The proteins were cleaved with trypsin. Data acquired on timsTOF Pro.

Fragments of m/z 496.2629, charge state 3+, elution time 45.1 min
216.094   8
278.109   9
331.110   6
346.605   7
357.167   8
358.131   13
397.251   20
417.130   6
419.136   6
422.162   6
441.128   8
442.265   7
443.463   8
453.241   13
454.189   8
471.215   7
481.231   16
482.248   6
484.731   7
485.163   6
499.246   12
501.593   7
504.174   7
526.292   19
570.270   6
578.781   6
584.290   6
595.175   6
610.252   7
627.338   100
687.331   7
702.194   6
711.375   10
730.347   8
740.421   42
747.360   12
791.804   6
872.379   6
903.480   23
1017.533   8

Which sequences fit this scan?
ILNENYLTELHK
Estimated probability: 0.99
Competing matches: none close

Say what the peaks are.
278.109 is internal NY, 358.131 is internal NEN, 397.251 is y_3, 471.215 is internal LNEN, 526.292 is y_4, 627.338 is y_5, 740.421 is y_6, 747.360 is b_6, 903.480 is y_7, 1017.533 is y_8

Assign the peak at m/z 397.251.
The peak at m/z 397.251 is the ion y_3, which here means the last 3 residues (LHK), charge 1+.

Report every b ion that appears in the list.
b6.